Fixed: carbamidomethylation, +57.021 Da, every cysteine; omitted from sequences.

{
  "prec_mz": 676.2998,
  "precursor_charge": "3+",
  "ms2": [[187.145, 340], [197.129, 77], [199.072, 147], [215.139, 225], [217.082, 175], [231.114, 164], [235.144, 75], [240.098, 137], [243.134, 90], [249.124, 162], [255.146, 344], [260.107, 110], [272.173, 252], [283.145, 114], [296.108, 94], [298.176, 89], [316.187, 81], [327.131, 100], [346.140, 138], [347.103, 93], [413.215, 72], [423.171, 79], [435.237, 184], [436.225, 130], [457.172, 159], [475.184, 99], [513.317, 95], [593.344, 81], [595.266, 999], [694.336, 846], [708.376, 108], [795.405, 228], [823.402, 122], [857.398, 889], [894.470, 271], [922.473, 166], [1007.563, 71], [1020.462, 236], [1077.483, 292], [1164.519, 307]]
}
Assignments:
272.173 → y2+
435.237 → y3+
595.266 → y4+
694.336 → y5+
857.398 → y6+
1020.462 → y7+
1077.483 → y8+
1164.519 → y9+
255.146 → y2-NH3+
346.140 → b3-H2O+
475.184 → b4-H2O+
249.124 → a2+
199.072 → int. SE-H2O
215.139 → int. EL-CO
217.082 → int. SE
243.134 → int. EL
260.107 → int. VC
423.171 → int. YVC
Rank 1: EFSELEQSGYYVCYPR (prob. 99%)
Chemical formula: C91H127N21O30S
Calculated mass: 2025.8778 Da
Error: -0.1 ppm
Matched intensity: 66%
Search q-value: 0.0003
Protein match: T-cell surface glycoprotein CD3 epsilon chain (CD3E, P07766)
Position in protein: 86-101
Protein's organism: Homo sapiens
Observed mass: 2025.878 Da

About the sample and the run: Species of origin: Homo sapiens. The sample: strain: SupT1; material: whole-cell lysate; dataset: whole-cell proteome. Digest: trypsin. The instrument in this experiment was Q Exactive. Note that fragments of known charge are reported as if singly charged.